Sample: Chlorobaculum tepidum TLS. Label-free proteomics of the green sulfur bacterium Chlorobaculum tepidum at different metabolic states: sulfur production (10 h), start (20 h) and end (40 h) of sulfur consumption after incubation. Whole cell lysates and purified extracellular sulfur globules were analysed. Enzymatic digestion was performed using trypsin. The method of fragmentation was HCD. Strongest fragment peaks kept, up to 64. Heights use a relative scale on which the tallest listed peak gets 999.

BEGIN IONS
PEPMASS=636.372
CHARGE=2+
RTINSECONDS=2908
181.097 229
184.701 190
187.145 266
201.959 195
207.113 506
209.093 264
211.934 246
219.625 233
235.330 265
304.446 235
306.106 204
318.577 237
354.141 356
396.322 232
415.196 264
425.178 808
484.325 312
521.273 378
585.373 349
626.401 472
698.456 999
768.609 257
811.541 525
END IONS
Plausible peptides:
#1 EPSFILTPLVR (prob. 90%)
Modifications: none | Molecular formula: C60H98N14O16 | Calculated monoisotopic mass: 1270.7285 Da | Matched intensity: 31% | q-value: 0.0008 | From protein: Anthranilate synthase component 1 (trpE, Q8KCH3) | Observed mass: 1270.729 Da | Residues whose order the peaks leave open: E1-F4, P8-R11
Identified fragments:
mz,ion
209.093,b2-H2O+
484.325,y4+
585.373,y5+
698.456,y6+
811.541,y7+